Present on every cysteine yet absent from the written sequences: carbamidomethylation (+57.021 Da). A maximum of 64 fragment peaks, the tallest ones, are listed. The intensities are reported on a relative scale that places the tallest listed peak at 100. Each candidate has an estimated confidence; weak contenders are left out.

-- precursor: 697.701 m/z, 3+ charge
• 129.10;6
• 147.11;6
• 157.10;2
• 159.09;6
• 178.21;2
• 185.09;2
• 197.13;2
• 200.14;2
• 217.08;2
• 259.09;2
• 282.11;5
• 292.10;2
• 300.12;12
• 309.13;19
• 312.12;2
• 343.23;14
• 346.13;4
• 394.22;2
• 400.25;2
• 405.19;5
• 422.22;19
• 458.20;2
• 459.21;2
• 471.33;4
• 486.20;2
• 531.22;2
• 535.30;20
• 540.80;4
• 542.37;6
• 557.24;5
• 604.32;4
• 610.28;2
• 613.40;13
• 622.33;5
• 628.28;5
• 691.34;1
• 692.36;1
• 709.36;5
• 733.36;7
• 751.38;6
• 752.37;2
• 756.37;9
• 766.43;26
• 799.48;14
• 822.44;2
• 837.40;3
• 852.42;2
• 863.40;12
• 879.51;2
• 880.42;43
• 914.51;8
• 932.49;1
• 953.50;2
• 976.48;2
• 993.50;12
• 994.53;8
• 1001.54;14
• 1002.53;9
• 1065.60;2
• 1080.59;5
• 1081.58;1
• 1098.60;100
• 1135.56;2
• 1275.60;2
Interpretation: (carb)-QHLLSEELPSDWAAKPVK
Reliability: 0.90
PTMs: carbamylation on the N-terminus
Chemical formula: C94H147N25O29
Intensity explained: 80%
Measured neutral mass: 2090.081 Da
Labelled peaks: y1-H2O (129.10), y1 (147.11), PS-CO internal (157.10), imm W (159.09), PS internal (185.09), PV internal (197.13), AK internal (200.14), SE internal (217.08), EE internal (259.09), PSD-H2O internal (282.11), b2-NH3 (292.10), PSD internal (300.12), b2 (309.13), y3 (343.23), SEE internal (346.13), a3 (394.22), y7++ (400.25), b3-NH3 (405.19), b3 (422.22), LSEE internal (459.21), y4 (471.33), PSDW internal (486.20), b4 (535.30), y10-H2O++ (540.80), y5 (542.37), PSDWA internal (557.24), b5-H2O (604.32), y6 (613.40), b5 (622.33), PSDWAA internal (628.28), b6-H2O (733.36), b6 (751.38), y7 (799.48), a7 (852.42), b7 (880.42), y8 (914.51), b8-NH3 (976.48), b8 (993.50), y9 (1001.54), y10-H2O (1080.59), y10-NH3 (1081.58), y10 (1098.60)

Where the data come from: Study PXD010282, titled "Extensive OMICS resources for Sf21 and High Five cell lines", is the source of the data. Organisms in this study: Spodoptera frugiperda and Trichoplusia ni. Digest: trypsin. Where isotope peaks gave a fragment's charge, it was converted to its singly charged m/z.